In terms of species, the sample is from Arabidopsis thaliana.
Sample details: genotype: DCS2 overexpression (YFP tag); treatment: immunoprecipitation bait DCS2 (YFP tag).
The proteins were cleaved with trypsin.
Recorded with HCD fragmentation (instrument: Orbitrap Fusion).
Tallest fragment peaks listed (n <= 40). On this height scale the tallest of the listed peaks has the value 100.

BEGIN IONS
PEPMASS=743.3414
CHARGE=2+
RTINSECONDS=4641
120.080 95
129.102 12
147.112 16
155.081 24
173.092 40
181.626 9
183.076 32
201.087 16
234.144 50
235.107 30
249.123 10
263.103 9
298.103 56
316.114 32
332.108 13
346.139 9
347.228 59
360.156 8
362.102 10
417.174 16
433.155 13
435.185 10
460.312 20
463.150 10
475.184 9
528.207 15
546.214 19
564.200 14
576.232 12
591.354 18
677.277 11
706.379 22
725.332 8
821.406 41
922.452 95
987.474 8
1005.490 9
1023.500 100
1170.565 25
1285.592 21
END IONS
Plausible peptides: {"EADFTTDDMILSK": "99%"}
Mods: none; Calculated monoisotopic mass: 1484.6705 Da; Bond coverage: 11 of 12; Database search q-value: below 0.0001; Observed mass: 1484.668 Da
Matched peaks:
- y_1, 147.11
- y_2, 234.14
- y_3, 347.23
- y_4, 460.31
- y_5, 591.35
- y_6, 706.38
- y_7, 821.41
- y_8, 922.45
- y_9, 1023.50
- y_10, 1170.57
- y_11, 1285.59
- b_2, 201.09
- b_3, 316.11
- y_1-H2O, 129.10
- y_9-H2O, 1005.49
- b_2-H2O, 183.08
- b_3-H2O, 298.10
- b_5-H2O, 546.21
- a_2, 173.09
- DF-CO internal, 235.11
- FT internal, 249.12
- DF internal, 263.10
- TDD internal, 332.11
- DMI internal, 360.16
- DDM internal, 362.10
- TTDD internal, 433.16
- ADFT internal, 435.19
- TDDM internal, 463.15
- DDMI internal, 475.18
- immonium F, 120.08